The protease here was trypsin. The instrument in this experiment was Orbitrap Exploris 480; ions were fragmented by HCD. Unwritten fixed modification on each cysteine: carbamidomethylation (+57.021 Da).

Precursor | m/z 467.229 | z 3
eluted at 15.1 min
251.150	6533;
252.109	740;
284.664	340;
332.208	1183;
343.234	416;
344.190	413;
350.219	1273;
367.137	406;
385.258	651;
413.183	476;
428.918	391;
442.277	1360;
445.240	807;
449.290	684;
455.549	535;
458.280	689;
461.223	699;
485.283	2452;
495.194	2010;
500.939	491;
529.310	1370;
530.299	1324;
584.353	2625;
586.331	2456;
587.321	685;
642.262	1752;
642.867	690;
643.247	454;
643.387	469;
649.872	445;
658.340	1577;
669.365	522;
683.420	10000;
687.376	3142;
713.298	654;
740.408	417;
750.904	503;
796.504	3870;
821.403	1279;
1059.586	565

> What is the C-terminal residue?
Arginine [R].

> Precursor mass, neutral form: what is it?
The neutral mass is 1398.665 Da, from (m/z − 1.00728) × 3.

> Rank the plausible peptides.
NHDQFATGSGPLR, almost certain

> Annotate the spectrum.
252.109,b2
284.664,y6-H2O²⁺
344.190,y7²⁺
367.137,b3
385.258,y3
442.277,y4
461.223,parent-H2O³⁺
495.194,b4
529.310,y5
586.331,y6
642.262,b5
669.365,y7-H2O
687.376,y7
713.298,b6
740.408,y8-H2O
Likely also present: HLVVPVNR (2+, m/z 467.29): b2 251.150, b3 350.219, b4 449.290, y4 485.283, y5 584.353, y6 683.420, y7 796.504